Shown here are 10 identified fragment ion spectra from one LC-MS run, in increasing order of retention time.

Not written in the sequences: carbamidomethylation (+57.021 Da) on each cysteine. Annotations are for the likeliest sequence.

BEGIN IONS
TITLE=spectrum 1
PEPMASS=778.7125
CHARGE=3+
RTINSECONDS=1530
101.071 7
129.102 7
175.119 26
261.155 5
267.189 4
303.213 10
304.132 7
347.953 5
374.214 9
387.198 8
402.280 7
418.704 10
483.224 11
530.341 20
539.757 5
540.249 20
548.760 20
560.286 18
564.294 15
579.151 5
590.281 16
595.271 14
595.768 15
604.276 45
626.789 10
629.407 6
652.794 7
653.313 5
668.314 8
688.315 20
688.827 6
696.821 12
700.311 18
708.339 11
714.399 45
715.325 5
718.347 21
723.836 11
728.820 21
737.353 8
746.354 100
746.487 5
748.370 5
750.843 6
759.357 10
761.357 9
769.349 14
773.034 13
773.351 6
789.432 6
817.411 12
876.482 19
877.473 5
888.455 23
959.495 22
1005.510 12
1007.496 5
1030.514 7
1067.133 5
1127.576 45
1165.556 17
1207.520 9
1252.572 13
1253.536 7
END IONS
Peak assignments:
  175.119 y1+ +R
  374.214 y3+ +AQ
  590.281 y5+ +TD
  718.347 y6+ +Q
  817.411 y7+ +V
  888.455 y8+ +A
  959.495 y9+ +A
  1030.514 y10+ +A
  1127.576 y11+ +P
  564.294 y11++
  387.198 b3+ +ETR
  708.339 b6+ +PSH
  418.704 b7++ +Q
  483.224 b8++ +E
  540.249 b9++ +N
  604.276 b10++ +Q
  652.794 b11++ +P
  688.315 b12++ +A
  723.836 b13++ +A
  759.357 b14++ +A
  595.271 b10-H2O++
  595.768 b10-NH3++
  715.325 b13-NH3++
  750.843 b14-NH3++
  773.034 p-NH3+++
  101.071 immonium Q
Sequence: ETRPSHQENQPAAAVQTDAQR
P(correct): 0.99
Alternatives: none

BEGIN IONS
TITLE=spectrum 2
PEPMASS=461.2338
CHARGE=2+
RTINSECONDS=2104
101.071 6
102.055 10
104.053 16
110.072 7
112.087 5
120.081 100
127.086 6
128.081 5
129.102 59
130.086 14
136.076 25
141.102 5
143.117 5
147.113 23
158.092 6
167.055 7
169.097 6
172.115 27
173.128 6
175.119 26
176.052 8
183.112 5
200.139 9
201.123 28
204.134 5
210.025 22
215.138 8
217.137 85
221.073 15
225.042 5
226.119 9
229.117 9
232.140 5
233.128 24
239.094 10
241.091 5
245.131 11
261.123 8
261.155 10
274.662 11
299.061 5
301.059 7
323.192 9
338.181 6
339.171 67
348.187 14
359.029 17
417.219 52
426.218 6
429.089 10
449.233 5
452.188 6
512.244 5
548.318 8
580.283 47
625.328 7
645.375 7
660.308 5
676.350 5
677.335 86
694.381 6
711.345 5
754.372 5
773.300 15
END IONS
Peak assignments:
  175.119 y1+ +R
  417.219 y4+ +GNA
  580.283 y5+ +Y
  677.335 y6+ +P
  339.171 y6++
  245.131 b2+ +MI
  158.092 y1-NH3+
  660.308 y6-NH3+
  217.137 a2+
  233.128 int PY-CO
  261.123 int PY
  104.053 immonium M
  112.087 immonium R-NH3
  136.076 immonium Y
Sequence: MIPYGNAR
P(correct): 0.95
Alternatives: none

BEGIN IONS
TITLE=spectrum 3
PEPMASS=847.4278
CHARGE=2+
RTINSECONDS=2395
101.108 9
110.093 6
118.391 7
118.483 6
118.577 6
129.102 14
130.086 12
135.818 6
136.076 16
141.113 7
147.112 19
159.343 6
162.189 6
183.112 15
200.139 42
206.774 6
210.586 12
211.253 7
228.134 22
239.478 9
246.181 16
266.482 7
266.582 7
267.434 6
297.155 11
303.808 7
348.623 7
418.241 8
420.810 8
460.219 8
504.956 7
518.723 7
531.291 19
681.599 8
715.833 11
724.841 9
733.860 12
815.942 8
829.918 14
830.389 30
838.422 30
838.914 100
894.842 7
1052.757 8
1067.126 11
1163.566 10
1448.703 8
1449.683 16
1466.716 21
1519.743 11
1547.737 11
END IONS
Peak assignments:
  147.112 y1+ +K
  246.181 y2+ +V
  531.291 y5+ +NGN
  1466.716 y13+
  733.860 y13++
  228.134 b2+ +QV
  1163.566 b10+
  724.841 b13++ +NGN
  1547.737 b14+ +V
  129.102 y1-H2O+
  130.086 y1-NH3+
  1449.683 y13-NH3+
  297.155 b3-H2O+
  460.219 b4-H2O+
  715.833 b13-H2O++
  200.139 a2+
  1519.743 a14+
  838.422 p-H2O++
  838.914 p-NH3++
  101.108 immonium K
  136.076 immonium Y
Sequence: QVSYTVVRDDNGNVK
P(correct): 0.90
Alternatives: none

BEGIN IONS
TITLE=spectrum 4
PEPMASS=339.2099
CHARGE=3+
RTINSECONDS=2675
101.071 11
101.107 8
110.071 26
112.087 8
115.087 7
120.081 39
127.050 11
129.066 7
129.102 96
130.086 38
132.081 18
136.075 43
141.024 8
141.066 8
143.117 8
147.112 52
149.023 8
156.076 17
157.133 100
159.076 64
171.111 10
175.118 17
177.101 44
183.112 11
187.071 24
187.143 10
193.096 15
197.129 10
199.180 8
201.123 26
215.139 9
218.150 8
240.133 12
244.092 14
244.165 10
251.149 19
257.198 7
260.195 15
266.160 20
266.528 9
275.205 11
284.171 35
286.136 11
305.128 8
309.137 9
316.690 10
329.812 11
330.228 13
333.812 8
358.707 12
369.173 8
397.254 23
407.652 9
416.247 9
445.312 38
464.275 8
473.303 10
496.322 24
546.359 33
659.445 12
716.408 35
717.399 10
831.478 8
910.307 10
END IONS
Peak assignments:
  147.112 y1+ +K
  275.205 y2+ +K
  445.312 y4+ +GI
  546.359 y5+ +T
  659.445 y6+ +L
  330.228 y6++
  831.478 y8+ +GD
  416.247 y8++
  129.102 y1-H2O+
  130.086 y1-NH3+
  257.198 y2-H2O+
  464.275 y9-NH3++
  157.133 a2+
  286.136 int LGD
  101.107 immonium K
Sequence: ALGDLTGIKK
P(correct): 0.99
Alternatives: none

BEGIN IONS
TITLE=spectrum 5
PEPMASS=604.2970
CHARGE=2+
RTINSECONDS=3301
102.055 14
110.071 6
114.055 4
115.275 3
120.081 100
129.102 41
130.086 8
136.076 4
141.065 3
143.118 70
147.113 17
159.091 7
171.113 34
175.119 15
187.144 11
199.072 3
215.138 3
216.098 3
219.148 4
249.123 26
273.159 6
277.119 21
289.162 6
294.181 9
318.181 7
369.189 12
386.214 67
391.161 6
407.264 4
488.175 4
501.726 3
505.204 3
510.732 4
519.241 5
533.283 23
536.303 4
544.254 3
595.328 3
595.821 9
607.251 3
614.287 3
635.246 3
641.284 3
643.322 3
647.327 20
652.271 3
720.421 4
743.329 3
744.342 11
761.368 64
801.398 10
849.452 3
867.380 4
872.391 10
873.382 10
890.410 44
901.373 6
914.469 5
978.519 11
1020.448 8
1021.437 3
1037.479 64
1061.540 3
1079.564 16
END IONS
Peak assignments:
  175.119 y1+ +R
  289.162 y2+ +N
  386.214 y3+ +P
  533.283 y4+ +F
  647.327 y5+ +N
  761.368 y6+ +N
  890.410 y7+ +E
  1037.479 y8+ +F
  519.241 y8++
  171.113 b2+ +AV
  318.181 b3+ +F
  369.189 y3-NH3+
  744.342 y6-NH3+
  873.382 y7-NH3+
  1020.448 y8-NH3+
  510.732 y8-NH3++
  143.118 a2+
  249.123 int FE-CO
  277.119 int FE
  391.161 int FEN
  505.204 int FENN
  102.055 immonium E
  120.081 immonium F
Sequence: AVFENNFPNR
P(correct): 0.99
Alternatives: none

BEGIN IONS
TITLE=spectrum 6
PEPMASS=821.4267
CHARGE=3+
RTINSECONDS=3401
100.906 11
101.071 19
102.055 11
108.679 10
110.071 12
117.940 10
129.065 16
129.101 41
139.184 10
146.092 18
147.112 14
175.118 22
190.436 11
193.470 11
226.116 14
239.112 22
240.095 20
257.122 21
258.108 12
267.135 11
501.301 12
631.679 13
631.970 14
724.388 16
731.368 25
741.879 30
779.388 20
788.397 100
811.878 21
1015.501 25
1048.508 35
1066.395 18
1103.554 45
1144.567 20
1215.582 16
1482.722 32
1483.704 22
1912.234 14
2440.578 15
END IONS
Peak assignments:
  175.118 y1+ +R
  731.368 y7+
  788.397 y8+ +G
  1015.501 y11+ +GAV
  1144.567 y12+ +E
  1215.582 y13+ +A
  741.879 y16++ +PGI
  1103.554 y23++
  257.122 b2+ +QQ
  724.388 b14++
  239.112 b2-H2O+
  240.095 b2-NH3+
  779.388 b16-H2O++
  101.071 a1+
  258.108 int AEG
  102.055 immonium E
Sequence: QQPVENGKVPGIAEGAVGGQTAQAR
P(correct): 0.90
Alternatives: none

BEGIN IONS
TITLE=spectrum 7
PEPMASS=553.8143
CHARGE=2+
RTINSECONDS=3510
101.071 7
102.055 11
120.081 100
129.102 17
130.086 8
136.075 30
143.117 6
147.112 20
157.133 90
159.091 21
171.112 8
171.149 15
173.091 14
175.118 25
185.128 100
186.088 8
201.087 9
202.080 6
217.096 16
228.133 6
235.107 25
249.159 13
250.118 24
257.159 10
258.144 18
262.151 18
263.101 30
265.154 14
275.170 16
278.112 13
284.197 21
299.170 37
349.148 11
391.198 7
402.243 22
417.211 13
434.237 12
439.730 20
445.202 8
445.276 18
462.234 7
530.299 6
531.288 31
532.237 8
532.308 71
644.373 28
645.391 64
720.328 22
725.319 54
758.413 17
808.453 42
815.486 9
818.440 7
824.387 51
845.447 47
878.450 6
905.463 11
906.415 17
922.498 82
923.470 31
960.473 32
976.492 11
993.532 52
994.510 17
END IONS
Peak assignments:
  147.112 y1+ +K
  275.170 y2+ +Q
  445.276 y4+ +GL
  532.308 y5+ +S
  645.391 y6+ +I
  808.453 y7+ +Y
  922.498 y8+ +N
  993.532 y9+ +A
  185.128 b2+ +IA
  299.170 b3+ +N
  462.234 b4+ +Y
  129.102 y1-H2O+
  130.086 y1-NH3+
  257.159 y2-H2O+
  258.144 y2-NH3+
  905.463 y8-NH3+
  445.202 b4-NH3+
  157.133 a2+
  434.237 a4+
  143.117 int GL-CO
  171.112 int GL
  186.088 int AN
  250.118 int NY-CO
  278.112 int NY
  349.148 int ANY
  391.198 int NYI
  101.071 immonium Q
  136.075 immonium Y
Sequence: IANYISGLQK
P(correct): 0.99
Alternatives: none
Probable co-eluting peptide: FDSNLENLR, charge 2, m/z 554.27; its peaks: y1+ 175.118, b2+ 263.101, y3+ 402.243, y4+ 531.288, y5+ 644.373, y6+ 758.413, y7+ 845.447, y8+ 960.473

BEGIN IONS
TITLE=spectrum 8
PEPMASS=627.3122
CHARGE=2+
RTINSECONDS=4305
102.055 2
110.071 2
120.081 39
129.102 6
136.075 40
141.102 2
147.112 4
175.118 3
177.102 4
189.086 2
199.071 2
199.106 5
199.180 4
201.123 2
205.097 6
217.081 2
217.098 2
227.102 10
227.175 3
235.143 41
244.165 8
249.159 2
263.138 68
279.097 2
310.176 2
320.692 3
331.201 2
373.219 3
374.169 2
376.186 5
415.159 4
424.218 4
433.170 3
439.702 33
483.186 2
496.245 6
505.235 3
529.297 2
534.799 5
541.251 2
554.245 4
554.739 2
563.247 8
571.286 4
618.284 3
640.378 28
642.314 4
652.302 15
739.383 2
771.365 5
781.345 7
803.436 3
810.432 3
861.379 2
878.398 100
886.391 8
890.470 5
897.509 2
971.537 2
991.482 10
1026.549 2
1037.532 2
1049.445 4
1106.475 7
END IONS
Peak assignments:
  175.118 y1+ +R
  505.235 y5+
  652.302 y6+ +F
  781.345 y7+ +E
  878.398 y8+ +P
  439.702 y8++
  991.482 y9+ +I
  496.245 y9++
  263.138 b2+ +VY
  861.379 y8-NH3+
  235.143 a2+
  189.086 int ES-CO
  199.071 int ES-H2O
  199.106 int PE-CO
  217.081 int ES
  227.102 int PE
  374.169 int PEF
  102.055 immonium E
  120.081 immonium F
  136.075 immonium Y
Sequence: VYIPEFESGGR
P(correct): 0.99
Alternatives: none
Probable co-eluting peptide: FGYDEAFNYK, charge 2, m/z 627.28; its peaks: y1+ 147.112, b2+ 205.097, y2+ 310.176, y3+ 424.218, b4+ 483.186, y4+ 571.286, y6+ 771.365, y7+ 886.391, y9+ 1106.475

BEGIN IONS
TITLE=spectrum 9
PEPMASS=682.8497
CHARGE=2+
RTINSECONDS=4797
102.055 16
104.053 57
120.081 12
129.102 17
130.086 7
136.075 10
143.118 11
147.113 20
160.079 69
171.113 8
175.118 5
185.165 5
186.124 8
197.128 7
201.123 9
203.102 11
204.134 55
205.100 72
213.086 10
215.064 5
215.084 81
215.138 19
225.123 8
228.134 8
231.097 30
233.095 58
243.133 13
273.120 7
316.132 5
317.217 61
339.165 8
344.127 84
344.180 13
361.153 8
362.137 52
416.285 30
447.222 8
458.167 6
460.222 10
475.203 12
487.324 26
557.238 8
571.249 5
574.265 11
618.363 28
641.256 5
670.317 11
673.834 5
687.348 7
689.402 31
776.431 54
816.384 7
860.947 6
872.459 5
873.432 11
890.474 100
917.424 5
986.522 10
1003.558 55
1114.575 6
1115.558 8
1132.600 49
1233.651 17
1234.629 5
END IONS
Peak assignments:
  147.113 y1+ +K
  204.134 y2+ +G
  317.217 y3+ +L
  416.285 y4+ +V
  487.324 y5+ +A
  618.363 y6+ +M
  689.402 y7+ +A
  776.431 y8+ +S
  890.474 y9+ +N
  1003.558 y10+ +L
  1132.600 y11+ +E
  1233.651 y12+ +T
  233.095 b2+ +MT
  362.137 b3+ +E
  129.102 y1-H2O+
  130.086 y1-NH3+
  186.124 y2-H2O+
  872.459 y9-H2O+
  986.522 y10-NH3+
  215.084 b2-H2O+
  344.127 b3-H2O+
  571.249 b5-H2O+
  205.100 a2+
  143.118 int AV-CO
  171.113 int AV
  203.102 int TE-CO
  213.086 int TE-H2O
  215.138 int EL-CO
  225.123 int EL-H2O
  228.134 int LN
  231.097 int TE
  243.133 int EL
  273.120 int NSA
  344.180 int TEL
  361.153 int SAMA
  102.055 immonium E
  104.053 immonium M
Sequence: MTELNSAMAVLGK
P(correct): 0.99
Alternatives: none

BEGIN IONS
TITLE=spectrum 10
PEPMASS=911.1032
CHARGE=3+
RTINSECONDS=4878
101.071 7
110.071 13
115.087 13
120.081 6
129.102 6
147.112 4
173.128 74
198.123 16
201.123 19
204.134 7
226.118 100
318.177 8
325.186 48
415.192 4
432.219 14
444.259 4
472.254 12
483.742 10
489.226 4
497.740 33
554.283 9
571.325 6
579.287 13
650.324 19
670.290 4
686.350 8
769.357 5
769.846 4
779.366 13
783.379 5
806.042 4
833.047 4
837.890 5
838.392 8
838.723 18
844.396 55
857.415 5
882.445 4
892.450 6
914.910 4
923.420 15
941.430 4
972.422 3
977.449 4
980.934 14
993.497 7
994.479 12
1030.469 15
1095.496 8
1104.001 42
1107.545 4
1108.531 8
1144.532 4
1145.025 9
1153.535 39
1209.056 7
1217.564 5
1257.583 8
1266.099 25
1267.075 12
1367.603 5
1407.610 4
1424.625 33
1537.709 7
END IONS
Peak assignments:
  147.112 y1+ +K
  204.134 y2+ +G
  318.177 y3+ +N
  432.219 y4+ +N
  579.287 y5+ +F
  650.324 y6+ +A
  779.366 y7+ +E
  892.450 y8+ +L
  993.497 y9+ +T
  1108.531 y10+ +D
  1367.603 y13+ +GSD
  1424.625 y14+ +G
  1537.709 y15+ +I
  769.357 y15++
  837.890 y16++ +H
  923.420 y18++ +GN
  980.934 y19++ +D
  1030.469 y20++ +V
  1104.001 y21++ +F
  1153.535 y22++ +V
  1217.564 y23++ +Q
  1266.099 y24++ +P
  844.396 y24+++
  201.123 b2+ +TV
  129.102 y1-H2O+
  415.192 y4-NH3+
  1407.610 y14-NH3+
  914.910 y18-NH3++
  972.422 y19-NH3++
  1095.496 y21-NH3++
  1144.532 y22-H2O++
  1145.025 y22-NH3++
  1209.056 y23-NH3++
  1257.583 y24-NH3++
  173.128 a2+
  198.123 int PQ-CO
  226.118 int PQ
  325.186 int VPQ
  472.254 int PQVF
  571.325 int PQVFV
  686.350 int PQVFVD
  101.071 immonium Q
  110.071 immonium H
  120.081 immonium F
  838.392 y16++ M+1
Sequence: TVPQVFVDGNHIGGSDDTLEAFNNGK
P(correct): 0.99
Alternatives: none

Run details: This sample is of Marchantia polymorpha origin. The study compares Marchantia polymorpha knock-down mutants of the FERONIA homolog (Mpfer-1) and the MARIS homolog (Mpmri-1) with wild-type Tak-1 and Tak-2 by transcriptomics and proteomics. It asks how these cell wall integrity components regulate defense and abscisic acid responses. Conditions of this sample: run type: fraction series; material: thallus with rhizoids; pooled conditions: Tak-1, Tak-2, Mpfer-1, Mpmri-1; extract: strong cation exchange fractionation; fraction: SCX fraction 7. Protein digestion was performed with trypsin. Precursors were fragmented using HCD; instrument: Q Exactive Plus.